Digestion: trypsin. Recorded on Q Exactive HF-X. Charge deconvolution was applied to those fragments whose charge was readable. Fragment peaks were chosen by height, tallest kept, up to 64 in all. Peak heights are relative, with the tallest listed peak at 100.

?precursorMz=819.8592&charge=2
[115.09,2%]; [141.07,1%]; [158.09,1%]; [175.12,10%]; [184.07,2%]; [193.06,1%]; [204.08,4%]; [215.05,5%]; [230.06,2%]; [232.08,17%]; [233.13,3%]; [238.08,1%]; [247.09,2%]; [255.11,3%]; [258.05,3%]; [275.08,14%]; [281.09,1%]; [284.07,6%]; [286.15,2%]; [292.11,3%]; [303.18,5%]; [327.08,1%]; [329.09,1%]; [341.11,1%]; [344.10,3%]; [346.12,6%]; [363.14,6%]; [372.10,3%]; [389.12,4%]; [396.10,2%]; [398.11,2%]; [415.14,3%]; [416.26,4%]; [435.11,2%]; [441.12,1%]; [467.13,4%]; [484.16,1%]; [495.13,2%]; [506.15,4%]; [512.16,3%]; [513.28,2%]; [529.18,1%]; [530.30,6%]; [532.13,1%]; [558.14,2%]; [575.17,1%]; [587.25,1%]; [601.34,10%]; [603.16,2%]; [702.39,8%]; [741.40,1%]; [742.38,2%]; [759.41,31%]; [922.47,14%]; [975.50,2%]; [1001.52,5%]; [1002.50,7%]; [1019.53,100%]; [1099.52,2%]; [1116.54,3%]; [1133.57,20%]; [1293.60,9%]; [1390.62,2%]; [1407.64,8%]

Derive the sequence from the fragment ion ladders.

From precursor m/z 819.8592 and charge 2+, the neutral mass comes to 1637.704 Da.

Start at 19.018 (water plus a proton) and follow the y series from the C-terminus:
y1 175.12: +156.10 = R
y2 303.18: +128.06 = Q
y3 416.26: +113.08 = L/I
y4 530.30: +114.04 = N
y5 601.34: +71.04 = A
y6 702.39: +101.05 = T
y7 759.41: +57.02 = G
y8 922.47: +163.06 = Y
y9 1019.53: +97.06 = P
y10 1133.57: +114.04 = N
y11 1293.60: +160.03 = C(+57.02)
y12 1407.64: +114.04 = N
What remains between the final y ion and the whole peptide (MH+)? 231.07 = maybe A + C(+57.02); order not shown

Here is the b series, read from the N-terminus and starting from a proton (1.007):
b2 232.08: +231.07 = maybe A + C(+57.02); order not shown
b3 346.12: +114.04 = N
b4 506.15: +160.03 = C(+57.02)

These steps get as far as [gap 231.07]NC(+57.02)NPYGTANLQR, leaving the gaps open. L stands for leucine or isoleucine, which have the same mass.

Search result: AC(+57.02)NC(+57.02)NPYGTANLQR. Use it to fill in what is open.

- AC(+57.02): calculated 231.068, observed 231.07
Its calculated mass is 1637.704 Da, and the precursor gives 1637.704.

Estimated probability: 99%
Assigned peaks: 158.09 is y1-NH3, 175.12 is y1, 204.08 is a2, 232.08 is b2, 247.09 is internal C(+57.02)N-CO, 275.08 is internal C(+57.02)N, 286.15 is y2-NH3, 303.18 is y2, 329.09 is b3-NH3, 346.12 is b3, 389.12 is internal NC(+57.02)N, 416.26 is y3, 435.11 is internal C(+57.02)NC(+57.02), 506.15 is b4, 513.28 is y4-NH3, 530.30 is y4, 601.34 is y5, 603.16 is b5-NH3, 702.39 is y6, 741.40 is y7-H2O, 742.38 is y7-NH3, 759.41 is y7, 922.47 is y8, 1001.52 is y9-H2O, 1002.50 is y9-NH3, 1019.53 is y9, 1116.54 is y10-NH3, 1133.57 is y10, 1293.60 is y11, 1390.62 is y12-NH3, 1407.64 is y12